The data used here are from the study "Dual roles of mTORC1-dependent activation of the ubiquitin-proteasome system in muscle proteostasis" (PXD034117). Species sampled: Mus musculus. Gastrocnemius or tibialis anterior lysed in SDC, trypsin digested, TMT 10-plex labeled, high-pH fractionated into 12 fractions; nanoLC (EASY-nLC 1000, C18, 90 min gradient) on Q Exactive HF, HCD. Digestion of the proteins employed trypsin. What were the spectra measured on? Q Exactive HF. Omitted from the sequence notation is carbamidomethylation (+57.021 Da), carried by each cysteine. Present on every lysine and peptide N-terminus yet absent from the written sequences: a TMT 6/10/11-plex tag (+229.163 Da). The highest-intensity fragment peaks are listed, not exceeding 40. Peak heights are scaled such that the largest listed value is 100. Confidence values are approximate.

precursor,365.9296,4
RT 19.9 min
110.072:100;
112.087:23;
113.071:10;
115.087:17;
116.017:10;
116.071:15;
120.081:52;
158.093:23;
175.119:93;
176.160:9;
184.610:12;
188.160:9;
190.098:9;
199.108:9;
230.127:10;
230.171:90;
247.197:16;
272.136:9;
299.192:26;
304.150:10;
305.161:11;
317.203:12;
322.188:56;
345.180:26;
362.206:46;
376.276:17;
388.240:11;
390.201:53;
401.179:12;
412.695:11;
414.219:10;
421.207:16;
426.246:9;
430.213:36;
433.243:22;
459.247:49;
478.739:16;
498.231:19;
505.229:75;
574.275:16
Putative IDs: {"CDPERDHFR": 0.99}
Modified residues: only the fixed ones; Formula: C58[13C]4H94N19[15N]O19S; Bond coverage: 7 of 8; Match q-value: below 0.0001; Organism: Mus musculus; Measured neutral mass: 1459.689 Da
Annotation:
| m/z | ion |
|---|---|
| 175.12 | y1 |
| 322.19 | y2 |
| 459.25 | y3 |
| 230.13 | y3 2+ |
| 574.28 | y4 |
| 430.21 | y6 2+ |
| 478.74 | y7 2+ |
| 390.20 | b1 |
| 505.23 | b2 |
| 158.09 | y1-NH3 |
| 305.16 | y2-NH3 |
| 421.21 | y6-H2O 2+ |
| 362.21 | a1 |
| 272.14 | internal-RD |
| 401.18 | internal-ERD |
| 498.23 | internal-DPER |
| 110.07 | imm. H |
| 112.09 | imm. R-NH3 |
| 120.08 | imm. F |
| 230.17 | whole tag |